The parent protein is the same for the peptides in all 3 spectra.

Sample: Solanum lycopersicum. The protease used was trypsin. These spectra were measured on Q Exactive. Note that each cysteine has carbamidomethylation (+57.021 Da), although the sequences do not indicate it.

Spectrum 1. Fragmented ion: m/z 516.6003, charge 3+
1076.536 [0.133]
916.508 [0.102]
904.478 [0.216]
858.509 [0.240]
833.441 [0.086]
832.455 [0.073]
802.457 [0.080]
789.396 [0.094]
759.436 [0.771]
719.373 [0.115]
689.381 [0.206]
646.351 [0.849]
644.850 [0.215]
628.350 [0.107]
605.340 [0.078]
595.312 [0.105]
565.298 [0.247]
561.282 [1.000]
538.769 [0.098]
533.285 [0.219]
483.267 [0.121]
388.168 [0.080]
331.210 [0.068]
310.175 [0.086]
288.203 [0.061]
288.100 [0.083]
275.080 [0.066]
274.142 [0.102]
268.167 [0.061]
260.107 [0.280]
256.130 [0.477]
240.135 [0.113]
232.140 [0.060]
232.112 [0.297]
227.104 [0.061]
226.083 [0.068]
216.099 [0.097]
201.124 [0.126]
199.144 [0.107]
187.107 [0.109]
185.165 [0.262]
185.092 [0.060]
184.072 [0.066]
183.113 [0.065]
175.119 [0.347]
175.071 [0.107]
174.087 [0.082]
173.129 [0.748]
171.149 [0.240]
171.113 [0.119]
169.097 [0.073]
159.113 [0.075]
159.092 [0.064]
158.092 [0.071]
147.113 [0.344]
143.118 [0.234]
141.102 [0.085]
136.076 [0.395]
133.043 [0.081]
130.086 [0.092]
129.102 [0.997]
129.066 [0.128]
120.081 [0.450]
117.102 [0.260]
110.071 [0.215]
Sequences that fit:
- VCVLCNLKPASMR, very high, 99%
Assigned peaks: 133.043 is imm(C(cam)); 158.092 is y1-NH3; 175.119 is y1; 232.112 is a2; 256.130 is int. PAS; 260.107 is b2; 388.168 is int. LCN; 538.769 is y9^2+; 561.282 is y5; 595.312 is y10^2+; 644.850 is y11^2+; 689.381 is y6; 802.457 is y7; 916.508 is y8; 1076.536 is y9
Likely also present: SSVLESVVGR, charge 2, m/z 516.79; its peaks: 175.071 is b2; 232.140 is y2; 274.142 is b3; 331.210 is y3; 646.351 is y6; 759.436 is y7; 858.509 is y8

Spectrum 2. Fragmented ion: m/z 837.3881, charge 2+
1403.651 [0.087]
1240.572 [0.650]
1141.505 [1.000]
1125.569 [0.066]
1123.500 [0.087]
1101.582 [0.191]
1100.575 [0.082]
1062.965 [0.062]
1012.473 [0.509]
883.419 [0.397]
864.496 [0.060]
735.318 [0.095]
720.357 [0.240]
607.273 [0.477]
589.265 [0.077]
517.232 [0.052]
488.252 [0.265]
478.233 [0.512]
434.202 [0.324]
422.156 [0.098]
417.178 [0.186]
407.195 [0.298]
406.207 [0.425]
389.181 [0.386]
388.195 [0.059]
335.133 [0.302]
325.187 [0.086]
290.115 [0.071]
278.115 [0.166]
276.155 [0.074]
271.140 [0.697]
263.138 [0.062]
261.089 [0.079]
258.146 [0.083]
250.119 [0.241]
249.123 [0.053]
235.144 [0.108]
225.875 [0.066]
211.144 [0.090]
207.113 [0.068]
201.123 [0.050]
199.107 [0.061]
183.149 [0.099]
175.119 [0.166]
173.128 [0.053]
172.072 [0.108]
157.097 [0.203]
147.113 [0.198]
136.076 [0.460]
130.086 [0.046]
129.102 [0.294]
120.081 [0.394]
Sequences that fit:
- VGNYVEEYIEAMEK, very high, 99%
Assigned peaks: 129.102 is a2; 130.086 is y1-NH3; 136.076 is imm(Y); 147.113 is y1; 157.097 is b2; 172.072 is int. GN; 235.144 is int. YV-CO; 250.119 is int. NY-CO; 258.146 is y2-H2O; 261.089 is int. ME; 263.138 is int. YV; 271.140 is b3; 276.155 is y2; 278.115 is int. NY; 335.133 is int. GNY; 389.181 is y3-H2O; 406.207 is a4; 407.195 is y3; 417.178 is b4-NH3; 422.156 is int. EEY; 434.202 is b4; 478.233 is y4; 589.265 is y5-H2O; 607.273 is y5; 720.357 is y6; 883.419 is y7; 1012.473 is y8; 1123.500 is y9-H2O; 1141.505 is y9; 1240.572 is y10

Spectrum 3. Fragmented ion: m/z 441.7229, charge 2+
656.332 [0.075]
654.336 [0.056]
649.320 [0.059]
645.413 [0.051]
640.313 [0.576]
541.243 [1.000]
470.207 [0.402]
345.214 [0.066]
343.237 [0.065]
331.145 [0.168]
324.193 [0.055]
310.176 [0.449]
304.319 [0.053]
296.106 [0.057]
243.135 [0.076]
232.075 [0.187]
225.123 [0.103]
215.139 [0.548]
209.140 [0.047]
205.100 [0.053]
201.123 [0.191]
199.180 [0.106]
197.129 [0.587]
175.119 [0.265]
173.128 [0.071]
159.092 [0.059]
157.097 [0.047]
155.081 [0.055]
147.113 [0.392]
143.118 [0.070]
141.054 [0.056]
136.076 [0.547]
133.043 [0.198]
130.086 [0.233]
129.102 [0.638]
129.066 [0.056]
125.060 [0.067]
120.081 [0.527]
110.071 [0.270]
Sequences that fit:
- ELVACYK, very high, 99%
Assigned peaks: 129.102 is y1-H2O; 130.086 is y1-NH3; 133.043 is imm(C(cam)); 136.076 is imm(Y); 147.113 is y1; 215.139 is a2; 225.123 is b2-H2O; 232.075 is int. AC; 243.135 is b2; 310.176 is y2; 324.193 is b3-H2O; 331.145 is int. VAC; 470.207 is y3; 541.243 is y4; 640.313 is y5

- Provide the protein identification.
  methionine--tRNA ligase (A0A3Q7I1F3).

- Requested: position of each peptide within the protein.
  VGNYVEEYIEAMEK (454-467), VCVLCNLKPASMR (699-711), ELVACYK (777-783).

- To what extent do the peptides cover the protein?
  Coverage = 34/805 residues = 4%.